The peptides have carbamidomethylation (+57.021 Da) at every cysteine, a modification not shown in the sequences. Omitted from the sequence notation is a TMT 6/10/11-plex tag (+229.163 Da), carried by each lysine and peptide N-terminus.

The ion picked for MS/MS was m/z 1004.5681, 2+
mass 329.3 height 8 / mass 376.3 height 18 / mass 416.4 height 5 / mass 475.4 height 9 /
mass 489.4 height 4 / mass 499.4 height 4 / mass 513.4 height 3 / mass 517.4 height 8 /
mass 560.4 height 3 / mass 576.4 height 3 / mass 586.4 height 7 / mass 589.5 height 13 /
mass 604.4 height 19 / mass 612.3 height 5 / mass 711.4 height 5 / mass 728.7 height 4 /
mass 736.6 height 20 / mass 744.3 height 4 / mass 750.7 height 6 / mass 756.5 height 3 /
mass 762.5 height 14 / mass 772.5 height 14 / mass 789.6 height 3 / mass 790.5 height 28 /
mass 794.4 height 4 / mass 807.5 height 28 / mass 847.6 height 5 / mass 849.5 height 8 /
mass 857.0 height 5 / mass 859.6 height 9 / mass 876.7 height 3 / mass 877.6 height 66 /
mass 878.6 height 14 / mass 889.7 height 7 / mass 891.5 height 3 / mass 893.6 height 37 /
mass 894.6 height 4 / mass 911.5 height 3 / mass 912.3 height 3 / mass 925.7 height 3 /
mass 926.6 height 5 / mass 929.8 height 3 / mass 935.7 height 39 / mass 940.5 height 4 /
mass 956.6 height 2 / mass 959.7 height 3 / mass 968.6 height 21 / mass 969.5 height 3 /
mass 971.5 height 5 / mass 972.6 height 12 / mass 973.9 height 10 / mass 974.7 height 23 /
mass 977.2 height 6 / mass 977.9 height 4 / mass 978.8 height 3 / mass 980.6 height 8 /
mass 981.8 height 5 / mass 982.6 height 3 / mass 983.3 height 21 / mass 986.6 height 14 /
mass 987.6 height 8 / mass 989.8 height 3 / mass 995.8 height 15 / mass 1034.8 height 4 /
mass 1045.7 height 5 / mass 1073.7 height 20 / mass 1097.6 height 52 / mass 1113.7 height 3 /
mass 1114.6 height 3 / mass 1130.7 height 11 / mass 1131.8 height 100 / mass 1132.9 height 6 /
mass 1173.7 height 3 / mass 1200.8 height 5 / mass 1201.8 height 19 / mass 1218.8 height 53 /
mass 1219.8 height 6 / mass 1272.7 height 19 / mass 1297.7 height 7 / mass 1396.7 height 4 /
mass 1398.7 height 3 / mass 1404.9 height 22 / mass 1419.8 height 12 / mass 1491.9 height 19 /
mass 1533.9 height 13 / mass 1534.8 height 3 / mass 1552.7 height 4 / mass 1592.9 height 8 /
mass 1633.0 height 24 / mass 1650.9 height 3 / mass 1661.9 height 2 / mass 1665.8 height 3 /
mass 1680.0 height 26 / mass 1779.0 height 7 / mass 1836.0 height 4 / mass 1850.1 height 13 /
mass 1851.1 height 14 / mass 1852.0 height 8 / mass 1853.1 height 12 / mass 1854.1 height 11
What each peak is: [(329.3, "b(1)"), (376.3, "y(1)"), (416.4, "b(2)"), (475.4, "y(2)"), (489.4, "a(3)"), (499.4, "b(3)-H2O"), (517.4, "b(3)"), (576.4, "a(4)"), (586.4, "b(4)-H2O"), (589.5, "y(3)"), (604.4, "b(4)"), (736.6, "y(4)"), (762.5, "a(5)"), (772.5, "b(5)-H2O"), (789.6, "y(5)-H2O"), (790.5, "b(5)"), (807.5, "y(5)"), (849.5, "a(6)"), (859.6, "b(6)-H2O"), (877.6, "b(6)"), (878.6, "y(6)"), (935.7, "y(7)"), (956.6, "b(7)-H2O"), (974.7, "b(7)"), (995.8, "parent-H2O^2+"), (1034.8, "y(8)"), (1045.7, "a(8)"), (1073.7, "b(8)"), (1130.7, "b(9)"), (1131.8, "y(9)"), (1132.9, "y(9) 13C"), (1200.8, "y(10)-H2O"), (1201.8, "b(10) or y(10)-NH3"), (1218.8, "y(10)"), (1219.8, "y(10) 13C"), (1272.7, "b(11)"), (1404.9, "y(11)"), (1419.8, "b(12)"), (1491.9, "y(12)"), (1533.9, "b(13)"), (1534.8, "b(13) 13C"), (1592.9, "y(13)"), (1633.0, "b(14)"), (1661.9, "y(14)-H2O"), (1680.0, "y(14)")]
Interpretation: VSTSWSPVGAAFNVK (99%)
Mods: only the fixed ones; Elemental formula: C87[13C]8H148N20[15N]2O25; Matched intensity: 65%; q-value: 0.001; Protein: Mitochondrial intermediate peptidase (MIPEP, Q99797); Measured neutral mass: 2007.122 Da

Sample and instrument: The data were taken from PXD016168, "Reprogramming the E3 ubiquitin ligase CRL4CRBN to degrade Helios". Organism: Homo sapiens. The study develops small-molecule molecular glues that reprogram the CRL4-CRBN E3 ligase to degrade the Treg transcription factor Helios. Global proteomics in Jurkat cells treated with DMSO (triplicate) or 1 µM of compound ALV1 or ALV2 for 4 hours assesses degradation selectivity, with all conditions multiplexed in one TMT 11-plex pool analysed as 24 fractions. The sample was digested using trypsin. Fragment spectra were generated by CID and measured on Orbitrap Fusion Lumos. Fragments were measured at unit resolution, so match them within 0.5 m/z.